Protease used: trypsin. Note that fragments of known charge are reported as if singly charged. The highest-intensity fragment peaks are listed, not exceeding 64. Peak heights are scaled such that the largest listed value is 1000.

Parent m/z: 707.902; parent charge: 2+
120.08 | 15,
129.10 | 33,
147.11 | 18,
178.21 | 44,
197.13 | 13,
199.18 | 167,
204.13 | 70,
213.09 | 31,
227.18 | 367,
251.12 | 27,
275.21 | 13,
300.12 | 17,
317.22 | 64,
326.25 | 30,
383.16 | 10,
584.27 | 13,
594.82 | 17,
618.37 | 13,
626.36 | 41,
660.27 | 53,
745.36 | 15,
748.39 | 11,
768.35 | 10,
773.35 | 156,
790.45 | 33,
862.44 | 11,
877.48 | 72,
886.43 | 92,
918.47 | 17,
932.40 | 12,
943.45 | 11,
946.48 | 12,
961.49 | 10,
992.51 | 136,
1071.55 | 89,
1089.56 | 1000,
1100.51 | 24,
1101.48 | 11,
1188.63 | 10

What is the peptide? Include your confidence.
ILVPN[Deamidated]STAGMIIGK
How sure: secure, 99%

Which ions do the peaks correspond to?
147.11,y_1+
204.13,y_2+
317.22,y_3+
618.37,y_6+
790.45,y_8+
877.48,y_9+
992.51,y_10+
1089.56,y_11+
1188.63,y_12+
594.82,y_12++
227.18,b_2+
326.25,b_3+
129.10,y_1-H2O+
1071.55,y_11-H2O+
199.18,a_2+
197.13,internal-VP
213.09,internal-PN[Deamidated]
300.12,internal-PN[Deamidated]S

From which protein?
RNA-binding protein Pasilla isoform X1 (LOC118275373, A0A9R0DDS6, Spodoptera frugiperda), residues 164 to 177; number of other genes with the same peptide: 2.

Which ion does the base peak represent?
m/z 1089.56 corresponds to y_11+, i.e. the last 11 residues (PNSTAGMIIGK), charge 1+.